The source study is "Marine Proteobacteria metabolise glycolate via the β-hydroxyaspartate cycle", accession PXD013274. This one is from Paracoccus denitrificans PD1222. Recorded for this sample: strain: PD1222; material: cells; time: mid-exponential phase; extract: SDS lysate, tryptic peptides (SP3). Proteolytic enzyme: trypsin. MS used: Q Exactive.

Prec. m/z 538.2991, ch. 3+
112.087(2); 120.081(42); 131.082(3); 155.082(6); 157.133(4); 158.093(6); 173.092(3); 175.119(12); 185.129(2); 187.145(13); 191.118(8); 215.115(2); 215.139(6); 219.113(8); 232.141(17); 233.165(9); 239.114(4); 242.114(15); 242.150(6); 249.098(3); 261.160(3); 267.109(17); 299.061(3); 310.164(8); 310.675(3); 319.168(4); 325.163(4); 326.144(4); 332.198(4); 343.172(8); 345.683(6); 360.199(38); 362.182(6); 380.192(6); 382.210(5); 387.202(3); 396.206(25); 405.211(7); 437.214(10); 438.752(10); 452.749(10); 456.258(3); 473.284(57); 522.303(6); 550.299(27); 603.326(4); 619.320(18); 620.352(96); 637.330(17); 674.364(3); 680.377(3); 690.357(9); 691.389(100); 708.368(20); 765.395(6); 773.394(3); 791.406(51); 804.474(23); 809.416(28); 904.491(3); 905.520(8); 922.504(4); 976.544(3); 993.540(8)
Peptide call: HELGLSATLAFLQGR (high, 99%)
PTMs: none | Molecular formula: C72H117N21O21 | Theoretical neutral mass: 1611.8733 Da | Mass error: +1.4 ppm | Intensity explained: 92% | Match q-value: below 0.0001 | Protein: TonB-dependent receptor (Pden_1368, A1B1S5) | Residues: 533-547 | Species: Paracoccus denitrificans | Order not fixed by the main ion series: H1-E2
Peak annotations: 112.087 = imm(R-NH3), 120.081 = imm(F), 155.082 = int. AT-H2O, 157.133 = int. LA-CO, 158.093 = y1-NH3, 173.092 = int. AT, 175.119 = y1, 185.129 = int. LA, 187.145 = int. TL-CO, 215.115 = y2-NH3, 215.139 = int. TL, 219.113 = b4++, 232.141 = y2, 233.165 = int. FL-CO, 239.114 = a2, 242.150 = int. LQ, 249.098 = b2-H2O, 261.160 = int. FL, 267.109 = b2, 310.164 = b6-H2O++, 319.168 = b6++, 332.198 = int. LAF, 343.172 = y3-NH3, 345.683 = b7-H2O++, 360.199 = y3, 362.182 = b3-H2O, 380.192 = b3, 396.206 = b8-H2O++, 405.211 = b8++, 437.214 = b4, 452.749 = b9-H2O++, 456.258 = y4-NH3, 473.284 = y4, 522.303 = a5, 550.299 = b5, 603.326 = y5-NH3, 619.320 = b6-H2O, 620.352 = y5, 637.330 = b6, 674.364 = y6-NH3, 680.377 = a7, 690.357 = b7-H2O, 691.389 = y6, 708.368 = b7, 791.406 = b8-H2O, 804.474 = y7, 809.416 = b8, 904.491 = b9-H2O, 905.520 = y8, 922.504 = b9, 993.540 = b10